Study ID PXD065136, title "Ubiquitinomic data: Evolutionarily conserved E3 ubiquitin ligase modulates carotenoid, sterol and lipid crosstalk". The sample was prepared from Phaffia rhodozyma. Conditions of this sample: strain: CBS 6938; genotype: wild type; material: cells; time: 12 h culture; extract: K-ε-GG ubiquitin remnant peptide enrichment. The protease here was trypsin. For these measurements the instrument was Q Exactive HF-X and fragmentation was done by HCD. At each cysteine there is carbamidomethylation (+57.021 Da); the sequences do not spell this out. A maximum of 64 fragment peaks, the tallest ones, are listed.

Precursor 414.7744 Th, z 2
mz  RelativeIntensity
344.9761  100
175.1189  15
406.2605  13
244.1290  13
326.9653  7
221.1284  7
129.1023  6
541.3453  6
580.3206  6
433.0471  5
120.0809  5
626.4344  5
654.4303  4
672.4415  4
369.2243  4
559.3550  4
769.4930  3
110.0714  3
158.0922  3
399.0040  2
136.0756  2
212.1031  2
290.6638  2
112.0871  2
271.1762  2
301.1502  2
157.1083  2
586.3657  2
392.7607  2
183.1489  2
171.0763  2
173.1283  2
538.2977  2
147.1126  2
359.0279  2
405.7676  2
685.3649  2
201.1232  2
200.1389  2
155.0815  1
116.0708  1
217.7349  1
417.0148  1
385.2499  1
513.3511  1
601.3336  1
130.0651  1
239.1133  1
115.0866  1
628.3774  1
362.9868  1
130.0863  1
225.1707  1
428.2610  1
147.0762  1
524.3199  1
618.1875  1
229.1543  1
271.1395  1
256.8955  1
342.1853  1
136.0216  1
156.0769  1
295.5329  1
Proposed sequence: RLGTLLR
Probability: 0.95
Elemental formula: C36H69N13O9; Error: +0.2 ppm; Share of listed intensity explained: 23%; Bond coverage: 5 of 6; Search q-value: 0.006; Taxon: Phaffia rhodozyma; Order taken from the database: G3-T4
Interpreted peaks: y1 (175.1189); prec-NH3²⁺ (406.2605); b5 (541.3453); a6 (626.4344); b6 (654.4303); y6 (672.4415); y5 (559.3550); y1-NH3 (158.0922); imm R-NH3 (112.0871); b5²⁺ (271.1762); y1-H2O (157.1083); prec-H2O²⁺ (405.7676); a5 (513.3511); b4 (428.2610); b5-NH3 (524.3199)